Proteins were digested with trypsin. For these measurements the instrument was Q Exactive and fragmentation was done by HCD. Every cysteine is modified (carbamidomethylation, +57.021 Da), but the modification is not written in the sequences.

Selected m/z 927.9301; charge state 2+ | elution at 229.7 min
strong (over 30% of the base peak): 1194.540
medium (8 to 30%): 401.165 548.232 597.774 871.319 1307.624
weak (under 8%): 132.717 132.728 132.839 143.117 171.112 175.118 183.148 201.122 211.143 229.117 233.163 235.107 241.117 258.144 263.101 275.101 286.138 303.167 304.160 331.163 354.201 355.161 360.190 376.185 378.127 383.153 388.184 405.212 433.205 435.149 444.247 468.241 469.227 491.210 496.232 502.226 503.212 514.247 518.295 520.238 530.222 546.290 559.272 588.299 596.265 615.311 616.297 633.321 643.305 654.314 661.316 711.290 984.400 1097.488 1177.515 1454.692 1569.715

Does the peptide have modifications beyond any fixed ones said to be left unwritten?
No modification to report.

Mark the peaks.
175.12 → y1+ +R
304.16 → y2+ +E
433.21 → y3+ +E
596.27 → y4+ +Y
711.29 → y5+ +D
871.32 → y6+ +C
984.40 → y7+ +I
1097.49 → y8+ +L
1194.54 → y9+ +P
597.77 → y9++
1307.62 → y10+ +L
654.31 → y10++
1454.69 → y11+ +F
1569.72 → y12+ +D
286.14 → b3+ +DGI
401.17 → b4+ +D
548.23 → b5+ +F
661.32 → b6+ +L
1177.52 → y9-NH3+
383.15 → b4-H2O+
530.22 → b5-H2O+
643.31 → b6-H2O+
258.14 → a3+
520.24 → a5+
633.32 → a6+
143.12 → int GI-CO
171.11 → int GI
183.15 → int LP-CO
201.12 → int ID-CO
211.14 → int LP
229.12 → int ID
235.11 → int DF-CO
263.10 → int DF
376.19 → int IDF

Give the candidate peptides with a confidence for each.
  DGIDFLPLICDYEER (prob. 0.99)

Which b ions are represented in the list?
b3, b4, b5 and b6.